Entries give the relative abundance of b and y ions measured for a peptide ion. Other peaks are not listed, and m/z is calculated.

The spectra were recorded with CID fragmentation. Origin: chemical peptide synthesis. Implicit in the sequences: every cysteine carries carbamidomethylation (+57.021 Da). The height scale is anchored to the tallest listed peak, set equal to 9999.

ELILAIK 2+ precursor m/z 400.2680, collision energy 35
147.113;1100 [y1] 243.134;200 [b2] 260.197;5497 [y2]
279.205;700 [y5++] 331.234;9999 [y3] 444.318;3999 [y4]
557.402;1300 [y5]

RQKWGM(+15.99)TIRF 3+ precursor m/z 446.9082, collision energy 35
300.174;4443 [b4++] 328.685;1111 [b5++] 370.692;9999 [y6++]
413.262;6664 [b3] 435.271;5556 [y3] 536.319;5556 [y4]
587.319;5556 [b9++] 740.376;2221 [y6]

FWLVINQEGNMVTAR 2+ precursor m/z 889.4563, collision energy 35
334.155;2199 [b2] 347.204;2900 [y3] 446.272;2199 [y4]
447.239;3100 [b3] 546.307;2500 [b4] 560.264;1200 [y10++]
577.313;1300 [y5] 616.806;700 [y11++] 659.392;2800 [b5]
666.340;300 [y12++] 691.356;800 [y6] 722.882;2099 [y13++]
748.377;4899 [y7] 773.434;1200 [b6] 815.922;900 [y14++]
877.420;3601 [y8] 901.493;600 [b7] 1005.478;2700 [y9]
1030.536;1600 [b8] 1087.557;600 [b9] 1119.521;9999 [y10]
1201.600;900 [b10] 1232.605;7099 [y11] 1331.674;3200 [y12]
1332.641;3100 [b11] 1431.709;3100 [b12] 1444.758;1200 [y13]
1532.757;800 [b13] 1603.794;1000 [b14] 1630.837;400 [y14]

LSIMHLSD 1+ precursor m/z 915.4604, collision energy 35
445.248;100 [b4] 471.220;1400 [y4] 582.307;3601 [b5]
602.260;800 [y5] 695.391;9999 [b6] 715.344;600 [y6]
782.423;3601 [b7] 802.376;200 [y7]

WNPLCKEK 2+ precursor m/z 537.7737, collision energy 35
276.155;200 [y2] 301.130;1899 [b2] 387.713;500 [y6++]
404.250;100 [y3] 444.734;600 [y7++] 511.266;200 [b4]
564.281;300 [y4] 671.297;100 [b5] 677.365;200 [y5]
774.418;9999 [y6] 888.461;200 [y7] 928.435;400 [b7]